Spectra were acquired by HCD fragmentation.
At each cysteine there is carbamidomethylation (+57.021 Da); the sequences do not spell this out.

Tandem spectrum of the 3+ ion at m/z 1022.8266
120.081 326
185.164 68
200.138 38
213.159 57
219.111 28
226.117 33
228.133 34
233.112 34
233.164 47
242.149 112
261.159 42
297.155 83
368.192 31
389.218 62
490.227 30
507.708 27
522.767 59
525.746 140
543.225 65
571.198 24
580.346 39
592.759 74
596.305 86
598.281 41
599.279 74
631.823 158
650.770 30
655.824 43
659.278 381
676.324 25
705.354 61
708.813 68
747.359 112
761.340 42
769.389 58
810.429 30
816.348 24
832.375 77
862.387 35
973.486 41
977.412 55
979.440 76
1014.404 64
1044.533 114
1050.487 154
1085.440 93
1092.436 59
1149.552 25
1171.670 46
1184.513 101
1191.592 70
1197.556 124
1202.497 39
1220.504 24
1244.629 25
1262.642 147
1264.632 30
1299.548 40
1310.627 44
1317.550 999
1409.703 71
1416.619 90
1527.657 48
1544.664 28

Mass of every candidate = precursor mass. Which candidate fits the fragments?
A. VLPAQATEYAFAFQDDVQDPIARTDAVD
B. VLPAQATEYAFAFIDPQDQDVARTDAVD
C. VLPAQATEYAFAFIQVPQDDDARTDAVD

Answer: C

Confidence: 99%
Assignments:
mz,ion
233.112,y2
676.324,y6
747.359,y7
862.387,y8
977.412,y9
1092.436,y10
1220.504,y11
1317.550,y12
659.278,y12^2
1416.619,y13
708.813,y13^2
1544.664,y14
213.159,b2
580.346,b6
810.429,b8
973.486,b9
1044.533,b10
1191.592,b11
1262.642,b12
1409.703,b13
1202.497,y11-H2O
1299.548,y12-H2O
650.770,y12-NH3^2
1527.657,y14-NH3
1244.629,b12-H2O
185.164,a2
200.138,int QV-CO
219.111,int AF
226.117,int PQ
228.133,int QV
233.164,int FI-CO
242.149,int IQ
261.159,int FI
297.155,int PAQ
368.192,int PAQA
389.218,int FIQ
571.198,int PQDDD
598.281,int PAQATE
120.081,imm F